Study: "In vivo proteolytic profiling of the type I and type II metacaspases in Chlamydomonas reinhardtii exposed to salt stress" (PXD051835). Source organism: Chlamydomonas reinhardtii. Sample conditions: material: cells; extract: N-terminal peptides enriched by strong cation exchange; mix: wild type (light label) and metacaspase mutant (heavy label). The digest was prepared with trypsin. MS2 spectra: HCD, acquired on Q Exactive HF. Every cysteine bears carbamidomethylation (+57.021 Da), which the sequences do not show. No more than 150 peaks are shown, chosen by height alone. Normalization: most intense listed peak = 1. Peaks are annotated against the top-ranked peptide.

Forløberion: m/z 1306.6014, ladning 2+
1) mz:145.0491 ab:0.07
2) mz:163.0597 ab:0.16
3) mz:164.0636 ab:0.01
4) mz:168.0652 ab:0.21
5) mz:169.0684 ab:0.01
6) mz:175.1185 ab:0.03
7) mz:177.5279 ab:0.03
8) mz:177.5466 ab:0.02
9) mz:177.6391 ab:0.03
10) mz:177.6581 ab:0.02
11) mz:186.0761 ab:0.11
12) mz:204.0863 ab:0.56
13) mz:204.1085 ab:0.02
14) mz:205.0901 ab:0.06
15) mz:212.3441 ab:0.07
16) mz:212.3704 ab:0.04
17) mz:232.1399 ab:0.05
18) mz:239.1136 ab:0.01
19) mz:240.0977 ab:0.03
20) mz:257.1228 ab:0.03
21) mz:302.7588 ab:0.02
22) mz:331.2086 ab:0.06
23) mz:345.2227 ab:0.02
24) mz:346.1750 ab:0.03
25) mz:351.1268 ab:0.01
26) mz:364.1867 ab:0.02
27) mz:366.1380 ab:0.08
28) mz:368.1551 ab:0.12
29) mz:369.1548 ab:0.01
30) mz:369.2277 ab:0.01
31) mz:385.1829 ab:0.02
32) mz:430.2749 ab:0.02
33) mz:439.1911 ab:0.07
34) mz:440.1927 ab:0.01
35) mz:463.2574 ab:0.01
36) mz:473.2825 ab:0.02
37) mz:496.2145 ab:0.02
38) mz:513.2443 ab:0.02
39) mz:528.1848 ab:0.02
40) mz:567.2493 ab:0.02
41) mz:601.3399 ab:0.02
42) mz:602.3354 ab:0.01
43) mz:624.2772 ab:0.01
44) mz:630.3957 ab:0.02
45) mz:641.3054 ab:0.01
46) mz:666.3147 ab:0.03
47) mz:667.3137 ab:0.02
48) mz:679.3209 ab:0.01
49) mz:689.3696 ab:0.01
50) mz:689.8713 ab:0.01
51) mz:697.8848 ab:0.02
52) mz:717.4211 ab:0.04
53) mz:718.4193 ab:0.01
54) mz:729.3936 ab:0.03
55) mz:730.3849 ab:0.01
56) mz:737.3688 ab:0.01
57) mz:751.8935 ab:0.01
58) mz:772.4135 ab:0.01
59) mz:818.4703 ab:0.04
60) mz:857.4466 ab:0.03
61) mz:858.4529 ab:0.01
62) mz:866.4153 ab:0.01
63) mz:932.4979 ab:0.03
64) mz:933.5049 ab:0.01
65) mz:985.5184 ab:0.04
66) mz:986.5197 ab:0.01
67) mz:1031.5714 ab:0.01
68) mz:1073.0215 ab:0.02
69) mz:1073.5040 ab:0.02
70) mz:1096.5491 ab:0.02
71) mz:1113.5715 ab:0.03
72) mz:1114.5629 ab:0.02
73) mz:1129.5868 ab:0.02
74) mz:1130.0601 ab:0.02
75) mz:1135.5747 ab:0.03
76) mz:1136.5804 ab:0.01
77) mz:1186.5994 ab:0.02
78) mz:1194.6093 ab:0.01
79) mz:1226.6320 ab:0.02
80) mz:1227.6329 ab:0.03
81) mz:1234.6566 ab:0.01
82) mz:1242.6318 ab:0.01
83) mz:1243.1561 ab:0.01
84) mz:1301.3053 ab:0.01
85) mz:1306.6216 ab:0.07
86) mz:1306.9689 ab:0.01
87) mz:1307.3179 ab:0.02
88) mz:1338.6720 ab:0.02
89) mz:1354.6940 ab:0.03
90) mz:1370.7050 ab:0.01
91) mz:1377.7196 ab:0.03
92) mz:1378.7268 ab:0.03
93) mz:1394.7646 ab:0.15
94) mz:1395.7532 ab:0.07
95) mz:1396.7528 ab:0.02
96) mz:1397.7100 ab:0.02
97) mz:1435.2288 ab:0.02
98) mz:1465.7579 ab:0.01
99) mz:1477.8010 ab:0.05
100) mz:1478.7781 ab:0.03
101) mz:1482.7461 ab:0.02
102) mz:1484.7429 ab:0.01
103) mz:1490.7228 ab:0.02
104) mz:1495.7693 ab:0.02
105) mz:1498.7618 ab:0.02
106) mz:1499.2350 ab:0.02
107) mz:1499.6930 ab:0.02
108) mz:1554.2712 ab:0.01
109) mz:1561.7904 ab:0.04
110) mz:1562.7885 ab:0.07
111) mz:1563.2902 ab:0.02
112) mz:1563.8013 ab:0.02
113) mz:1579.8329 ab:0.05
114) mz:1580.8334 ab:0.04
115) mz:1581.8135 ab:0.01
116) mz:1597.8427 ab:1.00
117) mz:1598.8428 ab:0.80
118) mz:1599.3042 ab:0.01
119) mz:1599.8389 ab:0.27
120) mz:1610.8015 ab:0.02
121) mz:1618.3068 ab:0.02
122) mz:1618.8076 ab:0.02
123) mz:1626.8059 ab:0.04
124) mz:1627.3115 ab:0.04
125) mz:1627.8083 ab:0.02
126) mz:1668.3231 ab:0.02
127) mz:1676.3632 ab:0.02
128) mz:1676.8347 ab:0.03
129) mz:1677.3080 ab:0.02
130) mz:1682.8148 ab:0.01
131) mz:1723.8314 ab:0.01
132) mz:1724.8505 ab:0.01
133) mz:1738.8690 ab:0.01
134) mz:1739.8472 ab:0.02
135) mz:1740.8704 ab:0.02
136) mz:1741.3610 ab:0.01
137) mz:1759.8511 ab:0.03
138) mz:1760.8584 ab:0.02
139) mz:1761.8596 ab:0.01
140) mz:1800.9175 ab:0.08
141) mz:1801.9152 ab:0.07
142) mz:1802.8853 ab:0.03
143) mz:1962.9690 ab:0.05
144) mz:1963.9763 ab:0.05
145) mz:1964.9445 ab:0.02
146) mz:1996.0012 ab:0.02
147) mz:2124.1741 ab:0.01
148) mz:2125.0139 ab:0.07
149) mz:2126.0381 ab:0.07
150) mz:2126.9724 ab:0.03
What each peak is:
175.1185  y(1)
331.2086  y(3)
430.2749  y(4)
630.3957  y(6)
717.4211  y(7)
818.4703  y(8)
932.4979  y(9)
364.1867  b(3)
346.1750  b(3)-H2O
168.0652  HexNAc-2H2O oxonium
186.0761  HexNAc-H2O oxonium
204.0863  HexNAc oxonium
366.1380  HexHexNAc oxonium
528.1848  Hex2HexNAc oxonium
697.8848  Y0^2
1394.7646  Y0
1597.8427  Y1
1800.9175  Y2
1962.9690  Y3
2125.0139  Y4
169.0684  HexNAc-2H2O oxonium 13C
205.0901  HexNAc oxonium 13C
718.4193  y(7) 13C
933.5049  y(9) 13C
1598.8428  Y1 13C
1599.8389  Y1 13C2
1801.9152  Y2 13C
1963.9763  Y3 13C
Assignment: LSYVN[Glycan:HexNAc2Hex5]TSSLVGVR isolated at M+1, probability 90%
Elemental formula: C107H179N19O55
Monoisotopic mass: 2610.1794 Da
Explained intensity: 56%
Cleavages seen: 8 of 12
Measured neutral mass: 2611.188 Da (M+1 peak)